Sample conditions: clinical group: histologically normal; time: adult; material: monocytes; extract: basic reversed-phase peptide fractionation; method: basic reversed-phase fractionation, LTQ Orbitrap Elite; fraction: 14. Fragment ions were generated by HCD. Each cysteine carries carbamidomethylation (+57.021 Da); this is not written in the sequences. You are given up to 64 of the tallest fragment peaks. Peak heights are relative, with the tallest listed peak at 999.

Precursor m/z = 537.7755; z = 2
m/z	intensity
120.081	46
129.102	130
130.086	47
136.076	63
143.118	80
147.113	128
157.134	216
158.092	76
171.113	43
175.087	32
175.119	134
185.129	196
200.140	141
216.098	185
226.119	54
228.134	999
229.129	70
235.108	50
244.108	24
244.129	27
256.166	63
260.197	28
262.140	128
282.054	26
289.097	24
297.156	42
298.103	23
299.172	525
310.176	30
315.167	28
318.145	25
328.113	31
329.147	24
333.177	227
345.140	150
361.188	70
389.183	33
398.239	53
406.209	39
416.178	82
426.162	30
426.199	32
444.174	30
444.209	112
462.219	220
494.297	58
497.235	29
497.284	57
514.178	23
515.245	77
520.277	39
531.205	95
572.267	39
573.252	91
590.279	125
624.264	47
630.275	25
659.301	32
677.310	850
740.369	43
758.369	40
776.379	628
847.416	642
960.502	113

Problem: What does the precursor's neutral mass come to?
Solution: It is 1073.536 Da, since (m/z − 1.00728) × 2 gives that value.

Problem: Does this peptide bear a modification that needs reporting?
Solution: Yes: carbamylation on the N-terminus.

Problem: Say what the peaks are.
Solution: y1-18 at 129.102, y1-17 at 130.086, internal-AV-28 at 143.118, y1 at 147.113, internal-LA-28 at 157.134, internal-AV at 171.113, internal-LA at 185.129, a2 at 200.140, internal-SQ at 216.098, b2 at 228.134, y2-18 at 244.129, y2 at 262.140, b3 at 299.172, y3-18 at 315.167, internal-QEA at 329.147, y3 at 333.177, internal-SQE at 345.140, b4 at 398.239, internal-SQEA at 416.178, internal-QEAD at 444.174, y4-18 at 444.209, y4 at 462.219, y5-18 at 572.267, y5-17 at 573.252, y5 at 590.279, y6-18 at 659.301, y6 at 677.310, y7-18 at 758.369, y7 at 776.379, y8 at 847.416, y9 at 960.502

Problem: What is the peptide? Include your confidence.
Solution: (+43.01)-ALAVSQEADK
Certainty: 0.99

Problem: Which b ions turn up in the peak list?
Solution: b2, b3 and b4.

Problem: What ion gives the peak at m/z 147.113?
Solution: m/z 147.113 is assigned as y1, that is, the last residue (K), charge 1+.

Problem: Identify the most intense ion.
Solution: m/z 228.134 is due to b2, that is, the first 2 residues (AL), charge 1+.

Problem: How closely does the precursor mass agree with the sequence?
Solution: By calculation the m/z is 537.7749, which means an error of +1.1 ppm.